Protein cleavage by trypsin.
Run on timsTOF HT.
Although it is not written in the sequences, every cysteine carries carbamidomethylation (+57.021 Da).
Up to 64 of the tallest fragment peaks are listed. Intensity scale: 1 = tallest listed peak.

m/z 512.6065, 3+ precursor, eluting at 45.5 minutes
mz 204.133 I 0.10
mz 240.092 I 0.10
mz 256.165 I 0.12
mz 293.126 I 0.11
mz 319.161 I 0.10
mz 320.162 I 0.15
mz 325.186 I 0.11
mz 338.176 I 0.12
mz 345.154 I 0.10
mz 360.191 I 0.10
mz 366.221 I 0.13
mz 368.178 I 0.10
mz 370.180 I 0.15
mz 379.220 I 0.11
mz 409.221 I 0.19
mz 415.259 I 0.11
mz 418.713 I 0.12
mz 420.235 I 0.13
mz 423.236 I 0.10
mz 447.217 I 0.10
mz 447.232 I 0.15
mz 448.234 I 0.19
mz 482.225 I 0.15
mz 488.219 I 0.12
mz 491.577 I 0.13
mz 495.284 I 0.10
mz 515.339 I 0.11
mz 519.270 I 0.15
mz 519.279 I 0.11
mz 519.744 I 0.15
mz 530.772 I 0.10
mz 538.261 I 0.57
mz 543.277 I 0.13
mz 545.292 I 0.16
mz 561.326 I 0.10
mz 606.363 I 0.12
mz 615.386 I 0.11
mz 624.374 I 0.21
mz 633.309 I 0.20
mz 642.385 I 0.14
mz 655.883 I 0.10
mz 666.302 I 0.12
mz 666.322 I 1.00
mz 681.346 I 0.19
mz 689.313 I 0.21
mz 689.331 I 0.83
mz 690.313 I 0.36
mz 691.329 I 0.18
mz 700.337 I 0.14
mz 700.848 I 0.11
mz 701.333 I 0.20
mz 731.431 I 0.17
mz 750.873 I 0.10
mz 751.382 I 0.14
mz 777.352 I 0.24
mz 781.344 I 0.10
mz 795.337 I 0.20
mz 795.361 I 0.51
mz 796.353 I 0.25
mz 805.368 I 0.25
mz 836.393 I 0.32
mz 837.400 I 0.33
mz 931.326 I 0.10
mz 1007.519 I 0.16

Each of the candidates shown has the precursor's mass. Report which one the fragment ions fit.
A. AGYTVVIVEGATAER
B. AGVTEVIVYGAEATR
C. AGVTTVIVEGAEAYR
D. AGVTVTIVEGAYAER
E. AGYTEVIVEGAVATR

Selected: C, AGVTTVIVEGAEAYR.

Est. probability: 99%
Matched peaks: y2 at 338.176, y3 at 409.221, y4 at 538.261, y6 at 666.322, y7 at 795.361, y9 at 1007.519, b7 at 642.385, y7-H2O at 777.352, y10-NH3++ at 545.292, b7-H2O at 624.374